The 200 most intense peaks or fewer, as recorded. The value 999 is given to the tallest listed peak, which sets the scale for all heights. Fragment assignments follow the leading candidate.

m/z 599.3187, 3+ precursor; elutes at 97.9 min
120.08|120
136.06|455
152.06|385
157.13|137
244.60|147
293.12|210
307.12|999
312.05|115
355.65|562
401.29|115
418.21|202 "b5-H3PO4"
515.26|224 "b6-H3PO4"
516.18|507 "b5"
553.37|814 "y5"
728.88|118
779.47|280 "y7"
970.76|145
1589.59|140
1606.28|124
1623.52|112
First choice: PGS[Phospho]PPPPPPLPEPPVLK - good
Mods: phosphorylation on S3; Molecular formula: C83H131N18O24P; Calculated monoisotopic mass: 1794.9321 Da; Share of listed intensity explained: 34%; Protein match: Death-inducer obliterator 1 (DIDO1, Q9BTC0); Protein's organism: Homo sapiens; Neutral mass: 1794.934 Da; Termini: one end was not made by the enzyme

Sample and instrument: Species sampled: Homo sapiens. The study asks how bone marrow adipocytes change the signalling of acute lymphoblastic leukaemia cells. Nalm-6 cells were co-cultured with 3T3-L1 adipocytes or pre-adipocytes for 24 or 72 h, then profiled by label-free phosphoproteomics. There were two biological replicates per condition, each injected twice. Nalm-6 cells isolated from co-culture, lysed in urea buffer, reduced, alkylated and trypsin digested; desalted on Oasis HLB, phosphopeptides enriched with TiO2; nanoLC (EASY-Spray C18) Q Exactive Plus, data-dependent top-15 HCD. Recorded for this sample: strain: Nalm-6; material: leukaemia cells isolated from co-culture; health: acute lymphoblastic leukaemia; medium: RPMI 1640 with 10% FBS; extract: phosphopeptides (TiO2 enrichment). Protein digestion was performed with trypsin.